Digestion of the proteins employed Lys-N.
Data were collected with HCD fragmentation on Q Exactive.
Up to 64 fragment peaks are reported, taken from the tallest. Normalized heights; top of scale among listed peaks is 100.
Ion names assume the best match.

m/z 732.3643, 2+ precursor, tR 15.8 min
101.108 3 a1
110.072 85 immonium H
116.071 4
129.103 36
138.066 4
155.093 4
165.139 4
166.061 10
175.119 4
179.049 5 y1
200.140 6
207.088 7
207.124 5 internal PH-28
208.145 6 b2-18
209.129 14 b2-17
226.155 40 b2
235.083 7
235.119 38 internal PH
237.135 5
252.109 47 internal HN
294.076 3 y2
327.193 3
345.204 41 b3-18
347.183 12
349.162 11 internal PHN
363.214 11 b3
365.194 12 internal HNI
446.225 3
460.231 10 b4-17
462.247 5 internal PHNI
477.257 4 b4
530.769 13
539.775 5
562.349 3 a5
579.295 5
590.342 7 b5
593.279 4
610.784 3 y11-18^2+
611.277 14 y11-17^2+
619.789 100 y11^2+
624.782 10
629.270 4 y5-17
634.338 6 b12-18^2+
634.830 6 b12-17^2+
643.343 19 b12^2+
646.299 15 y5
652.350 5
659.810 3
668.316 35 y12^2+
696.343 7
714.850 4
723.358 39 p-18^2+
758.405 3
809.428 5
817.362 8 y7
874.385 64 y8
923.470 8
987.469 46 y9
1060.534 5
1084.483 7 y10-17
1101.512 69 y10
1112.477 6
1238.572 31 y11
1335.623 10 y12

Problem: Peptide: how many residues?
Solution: A total of 13 residues.

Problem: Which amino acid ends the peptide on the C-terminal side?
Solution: C, cysteine.

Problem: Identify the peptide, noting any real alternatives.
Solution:
- KPHNIGGNPRVDC[Carbamidomethyl], probability 0.99

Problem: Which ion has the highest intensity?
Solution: Assignment for m/z 619.789: y11^2+, i.e. the last 11 residues (HNIGGNPRVDC), charge 2+.

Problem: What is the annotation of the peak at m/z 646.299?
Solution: At m/z 646.299 the ion is y5, which denotes the last 5 residues (PRVDC), charge 1+.

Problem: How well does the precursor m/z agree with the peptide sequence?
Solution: The expected m/z is 732.3622, making the error +2.8 ppm.